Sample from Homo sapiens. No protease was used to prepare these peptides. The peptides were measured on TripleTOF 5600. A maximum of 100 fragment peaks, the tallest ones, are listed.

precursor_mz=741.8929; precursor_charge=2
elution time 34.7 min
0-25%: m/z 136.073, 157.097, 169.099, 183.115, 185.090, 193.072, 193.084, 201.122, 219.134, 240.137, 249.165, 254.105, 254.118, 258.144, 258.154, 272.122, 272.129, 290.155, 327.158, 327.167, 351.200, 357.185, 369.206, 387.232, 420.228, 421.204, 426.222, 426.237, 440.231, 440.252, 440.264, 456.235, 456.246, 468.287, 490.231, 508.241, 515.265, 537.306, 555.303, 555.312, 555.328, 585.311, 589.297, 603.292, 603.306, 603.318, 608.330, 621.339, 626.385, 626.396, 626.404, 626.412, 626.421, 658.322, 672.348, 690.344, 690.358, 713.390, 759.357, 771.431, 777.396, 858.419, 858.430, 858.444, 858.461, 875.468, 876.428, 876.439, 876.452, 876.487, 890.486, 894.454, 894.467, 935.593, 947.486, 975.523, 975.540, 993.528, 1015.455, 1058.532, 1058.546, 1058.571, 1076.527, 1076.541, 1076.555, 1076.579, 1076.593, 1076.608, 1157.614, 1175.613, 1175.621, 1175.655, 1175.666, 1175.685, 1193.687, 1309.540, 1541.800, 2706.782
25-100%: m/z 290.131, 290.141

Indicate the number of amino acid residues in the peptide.
Peptide length = 15 residues.

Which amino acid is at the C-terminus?
It is serine (S).

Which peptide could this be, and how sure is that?
SGLYSLSSVVTVPSS (prob. 0.99)

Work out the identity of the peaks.
136.07 (imm(Y)) | 193.08 (y2) | 240.14 (b3-H2O) | 258.14 (b3) | 272.12 (y3-H2O) | 290.13 (y3) | 421.20 (b4) | 490.23 (b5-H2O) | 508.24 (b5) | 589.30 (y6) | 603.32 (b6-H2O) | 621.34 (b6) | 690.34 (b7-H2O) | 777.40 (b8-H2O) | 876.45 (b9-H2O) | 894.45 (b9) | 975.52 (b10-H2O) | 975.54 (y10) | 993.53 (b10) | 1076.56 (b11-H2O) | 1175.62 (b12-H2O) | 1193.69 (b12)

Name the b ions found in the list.
b3, b4, b5, b6, b9, b10 and b12.